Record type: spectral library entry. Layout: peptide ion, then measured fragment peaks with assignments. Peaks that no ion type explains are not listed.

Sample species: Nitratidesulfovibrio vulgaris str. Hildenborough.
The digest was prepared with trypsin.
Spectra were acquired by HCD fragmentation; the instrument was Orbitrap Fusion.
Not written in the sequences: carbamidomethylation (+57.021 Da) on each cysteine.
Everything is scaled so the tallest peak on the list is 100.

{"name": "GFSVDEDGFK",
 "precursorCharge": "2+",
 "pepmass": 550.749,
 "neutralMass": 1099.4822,
 "peaks": [[120.081, 53, "immonium F"], [129.103, 14, "y1-18"], [159.113, 21, "SV-28 internal"], [177.103, 100, "a2"], [187.108, 5, "SV internal"], [205.098, 22, "b2"], [274.119, 17, "b3-18"], [292.130, 6, "b3"], [351.205, 28, "y3"], [466.232, 8, "y4"], [541.745, 5, "prec-18(2+)"], [595.273, 15, "y5"], [710.304, 66, "y6"], [809.374, 30, "y7"], [896.403, 91, "y8"]]}
Chance of being right: 0.99